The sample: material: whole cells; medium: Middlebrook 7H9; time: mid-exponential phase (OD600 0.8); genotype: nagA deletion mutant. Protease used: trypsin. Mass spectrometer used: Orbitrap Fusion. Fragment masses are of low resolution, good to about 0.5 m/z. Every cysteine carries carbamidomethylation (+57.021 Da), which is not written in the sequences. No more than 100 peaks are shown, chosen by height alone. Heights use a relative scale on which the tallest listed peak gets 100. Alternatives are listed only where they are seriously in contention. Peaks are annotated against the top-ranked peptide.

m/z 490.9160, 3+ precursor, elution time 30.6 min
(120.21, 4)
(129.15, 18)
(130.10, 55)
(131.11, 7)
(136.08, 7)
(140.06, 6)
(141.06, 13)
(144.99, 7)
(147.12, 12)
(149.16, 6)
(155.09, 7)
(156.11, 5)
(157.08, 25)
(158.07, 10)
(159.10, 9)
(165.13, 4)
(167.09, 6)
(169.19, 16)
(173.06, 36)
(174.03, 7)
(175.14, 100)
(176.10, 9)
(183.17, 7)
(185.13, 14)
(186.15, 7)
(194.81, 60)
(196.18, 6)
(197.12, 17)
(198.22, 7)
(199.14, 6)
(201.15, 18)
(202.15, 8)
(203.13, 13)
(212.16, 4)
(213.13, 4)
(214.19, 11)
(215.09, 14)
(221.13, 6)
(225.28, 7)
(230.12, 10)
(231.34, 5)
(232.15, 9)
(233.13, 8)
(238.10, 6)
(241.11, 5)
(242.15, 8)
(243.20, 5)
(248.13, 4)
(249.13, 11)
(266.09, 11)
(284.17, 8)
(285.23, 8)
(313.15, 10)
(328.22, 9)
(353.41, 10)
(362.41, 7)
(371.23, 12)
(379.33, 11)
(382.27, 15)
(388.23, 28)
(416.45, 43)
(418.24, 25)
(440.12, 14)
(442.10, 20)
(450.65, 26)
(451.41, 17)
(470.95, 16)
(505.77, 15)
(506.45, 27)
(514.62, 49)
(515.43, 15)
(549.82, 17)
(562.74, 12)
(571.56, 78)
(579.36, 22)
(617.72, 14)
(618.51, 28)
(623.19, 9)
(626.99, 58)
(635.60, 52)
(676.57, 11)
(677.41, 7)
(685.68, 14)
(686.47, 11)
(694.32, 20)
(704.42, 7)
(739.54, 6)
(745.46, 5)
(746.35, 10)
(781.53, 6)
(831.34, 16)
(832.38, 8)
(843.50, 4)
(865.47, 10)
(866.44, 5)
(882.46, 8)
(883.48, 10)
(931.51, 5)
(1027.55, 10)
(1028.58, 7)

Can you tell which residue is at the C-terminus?
R (arginine).

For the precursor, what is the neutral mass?
It comes to 1469.726 Da, via (m/z − 1.00728) × 3.

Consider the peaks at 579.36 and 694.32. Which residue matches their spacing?
The separation is 114.96, consistent with aspartate (D) at residue mass 115.03.

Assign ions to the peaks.
y1 at 175.14, y5 at 579.36, y6 at 694.32, y7 at 831.34, y7++ at 416.45, y9 at 1027.55, y9++ at 514.62, y10++ at 549.82, y12++ at 635.60, b2 at 201.15, y1-H2O at 157.08, y12-H2O++ at 626.99, b2-H2O at 183.17, b3-H2O at 284.17, a2 at 173.06, imm. Y at 136.08, y7 M+1 at 832.38, y9 M+1 at 1028.58

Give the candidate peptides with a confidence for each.
AETAAPVHDAGYLR
Confidence: confident
Other contenders: nothing close

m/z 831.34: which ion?
Peak m/z 831.34 -> y7: the last 7 residues (HDAGYLR), charge 1+.

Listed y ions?
y1, y5, y6, y7, y9, y10 and y12.